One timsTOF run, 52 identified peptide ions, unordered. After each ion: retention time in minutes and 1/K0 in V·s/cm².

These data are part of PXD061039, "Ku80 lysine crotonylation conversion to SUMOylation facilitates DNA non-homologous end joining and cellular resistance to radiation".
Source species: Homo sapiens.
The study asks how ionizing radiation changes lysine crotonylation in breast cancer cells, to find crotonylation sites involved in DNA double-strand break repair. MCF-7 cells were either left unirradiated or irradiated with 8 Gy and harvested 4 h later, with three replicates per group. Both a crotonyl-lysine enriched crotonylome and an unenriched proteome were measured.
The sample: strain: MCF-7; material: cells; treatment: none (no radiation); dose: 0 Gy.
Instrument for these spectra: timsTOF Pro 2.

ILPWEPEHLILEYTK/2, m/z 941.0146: 72.0 min, 1/K0 1.166
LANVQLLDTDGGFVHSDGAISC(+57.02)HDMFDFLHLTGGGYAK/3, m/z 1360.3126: 78.2 min, 1/K0 1.206
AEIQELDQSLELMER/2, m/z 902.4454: 62.8 min, 1/K0 1.108
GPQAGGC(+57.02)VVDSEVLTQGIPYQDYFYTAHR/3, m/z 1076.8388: 67.6 min, 1/K0 1.067
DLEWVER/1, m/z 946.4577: 31.3 min, 1/K0 1.200
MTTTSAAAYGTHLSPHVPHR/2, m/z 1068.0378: 16.3 min, 1/K0 1.336
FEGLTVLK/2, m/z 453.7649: 37.0 min, 1/K0 0.826
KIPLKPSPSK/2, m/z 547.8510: 1.0 min, 1/K0 0.881
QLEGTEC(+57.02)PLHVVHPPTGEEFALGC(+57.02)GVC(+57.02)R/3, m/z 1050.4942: 49.6 min, 1/K0 1.106
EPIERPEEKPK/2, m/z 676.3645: 3.2 min, 1/K0 0.961
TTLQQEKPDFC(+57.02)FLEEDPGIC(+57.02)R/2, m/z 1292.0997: 54.3 min, 1/K0 1.317
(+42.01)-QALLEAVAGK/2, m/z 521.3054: 68.6 min, 1/K0 0.837
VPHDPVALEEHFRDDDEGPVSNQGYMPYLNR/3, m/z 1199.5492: 50.7 min, 1/K0 1.102
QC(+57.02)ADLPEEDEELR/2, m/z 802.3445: 24.6 min, 1/K0 1.043
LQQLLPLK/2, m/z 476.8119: 37.6 min, 1/K0 0.833
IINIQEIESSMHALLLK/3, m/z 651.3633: 81.8 min, 1/K0 0.923
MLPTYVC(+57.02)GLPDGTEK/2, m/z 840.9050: 44.8 min, 1/K0 1.086
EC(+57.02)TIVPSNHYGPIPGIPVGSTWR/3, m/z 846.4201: 59.7 min, 1/K0 0.950
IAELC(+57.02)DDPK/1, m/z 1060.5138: 11.1 min, 1/K0 1.101
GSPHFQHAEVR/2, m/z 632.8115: 2.0 min, 1/K0 0.921
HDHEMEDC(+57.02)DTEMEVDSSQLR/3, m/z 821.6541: 21.8 min, 1/K0 0.937
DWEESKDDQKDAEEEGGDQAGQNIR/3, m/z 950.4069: 13.3 min, 1/K0 0.997
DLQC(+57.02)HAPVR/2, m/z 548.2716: 6.4 min, 1/K0 0.859
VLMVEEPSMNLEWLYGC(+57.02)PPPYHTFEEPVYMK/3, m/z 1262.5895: 81.1 min, 1/K0 1.142
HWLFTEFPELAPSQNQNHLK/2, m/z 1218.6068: 58.4 min, 1/K0 1.326
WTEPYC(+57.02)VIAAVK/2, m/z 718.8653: 52.5 min, 1/K0 1.031
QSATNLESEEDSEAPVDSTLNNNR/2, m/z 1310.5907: 29.5 min, 1/K0 1.290
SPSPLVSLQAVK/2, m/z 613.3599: 38.6 min, 1/K0 0.948
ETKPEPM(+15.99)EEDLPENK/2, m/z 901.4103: 8.7 min, 1/K0 1.089
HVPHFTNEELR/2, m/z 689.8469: 10.2 min, 1/K0 1.007
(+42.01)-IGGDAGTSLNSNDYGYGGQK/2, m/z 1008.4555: 33.6 min, 1/K0 1.156
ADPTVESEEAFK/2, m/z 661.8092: 19.9 min, 1/K0 0.937
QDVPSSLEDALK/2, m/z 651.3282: 41.3 min, 1/K0 0.962
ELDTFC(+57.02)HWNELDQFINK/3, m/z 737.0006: 68.0 min, 1/K0 0.900
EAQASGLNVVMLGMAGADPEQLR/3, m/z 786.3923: 73.0 min, 1/K0 1.070
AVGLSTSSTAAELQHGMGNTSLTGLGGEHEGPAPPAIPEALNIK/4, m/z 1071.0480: 65.0 min, 1/K0 1.229
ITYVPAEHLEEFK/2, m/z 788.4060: 36.2 min, 1/K0 1.114
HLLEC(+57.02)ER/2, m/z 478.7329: 33.1 min, 1/K0 0.843
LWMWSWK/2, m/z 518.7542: 65.2 min, 1/K0 0.821
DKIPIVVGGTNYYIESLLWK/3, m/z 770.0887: 80.6 min, 1/K0 0.908
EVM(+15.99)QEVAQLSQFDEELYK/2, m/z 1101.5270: 62.8 min, 1/K0 1.225
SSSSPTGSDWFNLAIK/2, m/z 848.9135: 61.3 min, 1/K0 1.076
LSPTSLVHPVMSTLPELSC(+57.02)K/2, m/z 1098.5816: 62.9 min, 1/K0 1.248
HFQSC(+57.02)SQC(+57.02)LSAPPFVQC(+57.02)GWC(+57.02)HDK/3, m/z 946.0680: 38.7 min, 1/K0 1.009
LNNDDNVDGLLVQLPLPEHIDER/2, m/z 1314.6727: 74.6 min, 1/K0 1.335
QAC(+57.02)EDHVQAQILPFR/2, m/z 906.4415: 35.5 min, 1/K0 1.140
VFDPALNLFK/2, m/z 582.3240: 64.7 min, 1/K0 0.921
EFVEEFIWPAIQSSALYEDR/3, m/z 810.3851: 83.7 min, 1/K0 0.941
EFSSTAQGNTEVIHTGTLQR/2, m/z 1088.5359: 23.2 min, 1/K0 1.218
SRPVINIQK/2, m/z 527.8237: 7.9 min, 1/K0 0.885
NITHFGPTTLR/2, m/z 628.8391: 19.6 min, 1/K0 0.961
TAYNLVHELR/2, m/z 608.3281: 22.0 min, 1/K0 0.978